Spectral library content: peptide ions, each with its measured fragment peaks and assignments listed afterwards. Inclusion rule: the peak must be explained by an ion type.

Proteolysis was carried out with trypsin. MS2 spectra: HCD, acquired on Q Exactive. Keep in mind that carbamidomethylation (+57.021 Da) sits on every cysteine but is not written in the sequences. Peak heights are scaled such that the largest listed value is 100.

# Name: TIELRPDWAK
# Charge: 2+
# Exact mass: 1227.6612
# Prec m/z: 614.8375
|m/z|Relative intensity|Annotation|
|:---|:---|:---|
|129.103|86|y1-H2O|
|130.087|70|y1-NH3|
|147.113|100|y1|
|159.092|17|immonium W|
|187.145|88|a2|
|200.140|21|y2-H2O|
|201.124|21|y2-NH3|
|215.139|31|b2|
|218.150|38|y2|
|404.232|16|y3|
|605.834|9|precursor-H2O(2+)|
|606.325|35|precursor-NH3(2+)|
|825.452|43|b7|
|885.501|16|y7|
|1011.527|19|b8|
|1014.545|49|y8|
|1082.568|27|b9|
//
Match confidence: 98%

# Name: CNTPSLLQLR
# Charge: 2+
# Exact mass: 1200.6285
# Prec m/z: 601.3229
|m/z|Relative intensity|Annotation|
|:---|:---|:---|
|133.043|13|a1|
|175.119|17|y1|
|258.054|13|b2-NH3|
|275.081|34|b2|
|288.204|5|y2|
|358.118|4|b3-H2O|
|359.102|9|b3-NH3|
|376.129|19|b3|
|413.763|8|y7(2+)|
|416.263|8|y3|
|455.281|13|y8-H2O(2+)|
|529.347|14|y4|
|592.318|4|precursor-H2O(2+)|
|642.428|7|y5|
|729.461|13|y6|
|826.516|100|y7|
|927.566|18|y8|
|1041.600|3|y9|
//
Match confidence: 99%